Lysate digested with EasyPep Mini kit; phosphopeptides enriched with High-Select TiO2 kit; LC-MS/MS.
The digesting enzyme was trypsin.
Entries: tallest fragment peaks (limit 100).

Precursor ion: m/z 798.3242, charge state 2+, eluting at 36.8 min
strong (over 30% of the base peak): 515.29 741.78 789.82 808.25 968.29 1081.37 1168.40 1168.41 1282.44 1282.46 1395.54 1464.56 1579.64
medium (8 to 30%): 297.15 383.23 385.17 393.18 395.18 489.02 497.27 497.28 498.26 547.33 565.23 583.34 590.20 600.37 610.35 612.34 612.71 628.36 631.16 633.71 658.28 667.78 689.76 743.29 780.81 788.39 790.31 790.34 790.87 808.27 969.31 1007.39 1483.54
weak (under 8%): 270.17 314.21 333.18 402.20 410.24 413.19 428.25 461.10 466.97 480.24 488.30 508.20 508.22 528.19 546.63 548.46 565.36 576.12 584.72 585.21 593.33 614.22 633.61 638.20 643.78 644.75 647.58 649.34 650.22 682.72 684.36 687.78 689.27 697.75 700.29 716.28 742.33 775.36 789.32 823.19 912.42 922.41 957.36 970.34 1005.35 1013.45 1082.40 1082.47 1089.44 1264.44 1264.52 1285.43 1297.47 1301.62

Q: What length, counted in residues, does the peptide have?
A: Residues: 13.

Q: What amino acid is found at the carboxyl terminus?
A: K, lysine.

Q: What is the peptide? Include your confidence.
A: ISLNSLC[Carbamidomethyl]Y[Phospho]GDMDK
Confidence in the match: high, 99%
Other possibilities: none close

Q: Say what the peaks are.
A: 393.18 is y3, 508.20 is y4, 565.23 is y5, 808.25 is y6, 968.29 is y7, 1081.37 is y8, 1168.40 is y9, 1282.44 is y10, 1395.54 is y11, 741.78 is y12 2+, 314.21 is b3, 428.25 is b4, 515.29 is b5, 628.36 is b6, 788.39 is b7, 1264.44 is y10-H2O, 689.27 is y11-H2O 2+, 689.76 is y11-NH3 2+, 1464.56 is y12-H2O, 410.24 is b4-H2O, 497.27 is b5-H2O, 498.26 is b5-NH3, 610.35 is b6-H2O, 600.37 is a6, 789.32 is precursor-H2O 2+, 789.82 is precursor-NH3 2+, 402.20 is internal-SLNS

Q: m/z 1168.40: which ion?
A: The peak at m/z 1168.40 comes from y9, that is, the last 9 residues (SLCYGDMDK), charge 1+.

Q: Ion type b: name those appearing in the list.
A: b3, b4, b5, b6 and b7.

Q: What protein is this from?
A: Copine-3 (CPNE3, O75131), residues 196 to 208.

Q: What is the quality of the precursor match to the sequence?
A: A theoretical m/z of 798.3277 puts the error at -4.4 ppm.